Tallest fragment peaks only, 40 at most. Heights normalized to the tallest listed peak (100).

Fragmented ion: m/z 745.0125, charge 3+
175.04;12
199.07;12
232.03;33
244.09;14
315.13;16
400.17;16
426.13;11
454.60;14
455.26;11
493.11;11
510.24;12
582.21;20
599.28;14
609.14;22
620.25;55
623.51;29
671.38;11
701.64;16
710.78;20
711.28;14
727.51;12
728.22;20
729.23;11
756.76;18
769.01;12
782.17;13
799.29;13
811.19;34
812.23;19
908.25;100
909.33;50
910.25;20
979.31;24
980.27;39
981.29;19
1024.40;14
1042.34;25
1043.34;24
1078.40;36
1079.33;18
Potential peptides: {"QALSQAEAGADIVAPSDMMDGR": "99%"}
Formula: C90H149N27O35S2
Calculated mass: 2232.0151 Da
Share of listed intensity explained: 59%
Backbone bonds with an ion: 12 of 21
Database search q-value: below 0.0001
Taxon: Trichodesmium erythraeum
Observed mass: 2232.016 Da
Labelled peaks: y1 = 175.04, y2 = 232.03, y5 = 609.14, y7 = 811.19, y8 = 908.25, y8^2 = 454.60, y9 = 979.31, y10 = 1078.40, b4 = 400.17, b6 = 599.28, b7 = 728.22, b8 = 799.29, b11 = 1042.34, b5-H2O = 510.24, b6-NH3 = 582.21, b7-NH3 = 711.28, b11-H2O = 1024.40, b7 13C = 729.23, y7 13C = 812.23, y8 13C = 909.33, y10 13C = 1079.33

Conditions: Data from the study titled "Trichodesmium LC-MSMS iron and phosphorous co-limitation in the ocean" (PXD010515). The biological source of the sample is Trichodesmium erythraeum IMS101. Trichodesmium erythraeum IMS101 was grown under replete, iron-limited, phosphorus-limited and Fe/P co-limited conditions. Cell lines had been selected under 380 or 750 ppm CO2 for about 7 years. The study compares label-free proteomes across nutrient and CO2 treatments with three biological replicates each. The sample: strain: IMS101. The proteins underwent trypsin digestion. Instrument of acquisition: Orbitrap Fusion. Expect fragment mass errors of up to 0.5 m/z.